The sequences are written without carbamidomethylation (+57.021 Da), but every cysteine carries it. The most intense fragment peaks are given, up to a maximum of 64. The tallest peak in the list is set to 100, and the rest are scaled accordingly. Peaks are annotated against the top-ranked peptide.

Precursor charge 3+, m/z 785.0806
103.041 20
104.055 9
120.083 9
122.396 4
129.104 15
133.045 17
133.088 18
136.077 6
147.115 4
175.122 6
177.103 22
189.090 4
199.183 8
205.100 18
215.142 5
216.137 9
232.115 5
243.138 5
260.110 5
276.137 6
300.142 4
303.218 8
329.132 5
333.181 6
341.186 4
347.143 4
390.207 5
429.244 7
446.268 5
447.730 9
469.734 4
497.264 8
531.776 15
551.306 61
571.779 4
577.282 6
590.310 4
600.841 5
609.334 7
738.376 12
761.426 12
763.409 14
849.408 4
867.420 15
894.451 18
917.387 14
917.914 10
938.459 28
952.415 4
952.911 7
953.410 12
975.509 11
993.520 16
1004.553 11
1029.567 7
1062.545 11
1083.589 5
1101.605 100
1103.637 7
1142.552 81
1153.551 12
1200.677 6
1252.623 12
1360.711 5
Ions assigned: [(175.122, "y1+ +R"), (303.218, "y2+ +K"), (761.426, "y6+"), (1004.553, "y9+ +SGV"), (1101.605, "y10+ +P"), (551.306, "y10++"), (1200.677, "y11+ +V"), (600.841, "y11++"), (1360.711, "y12+ +C"), (975.509, "y17++"), (189.090, "b2+ +TS"), (763.409, "b7+"), (894.451, "b8+ +M"), (447.730, "b8++"), (993.520, "b9+ +V"), (497.264, "b9++"), (1153.551, "b10+ +C"), (577.282, "b10++"), (1252.623, "b11+ +V"), (1083.589, "y10-H2O+"), (216.137, "internal-SK"), (232.115, "internal-VC-CO"), (260.110, "internal-VC"), (341.186, "internal-VPSG"), (429.244, "internal-VTEV"), (590.310, "internal-PYVMV"), (104.055, "immonium M"), (133.045, "immonium C(cam)"), (136.077, "immonium Y")]
Potential peptides:
* TSSKPYVMVCVPSGVTEVEKR (99%)
Mods: only the fixed ones
Chemical formula: C101H169N27O33S2
Monoisotopic mass: 2352.1818 Da
Explained intensity: 49%
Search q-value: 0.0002
Organism: Carnobacterium divergens
Order not shown by the fragments: T1-S2, S3-K4, P5-V7, S13-V15, T16-E19

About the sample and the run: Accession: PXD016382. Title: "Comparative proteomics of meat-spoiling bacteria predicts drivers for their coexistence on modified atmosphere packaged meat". Conditions of this sample: material: bacterial cells; medium: meat simulation medium; time: exponential growth phase. Digested with trypsin. Instrument = Q Exactive HF-X; fragmentation = HCD.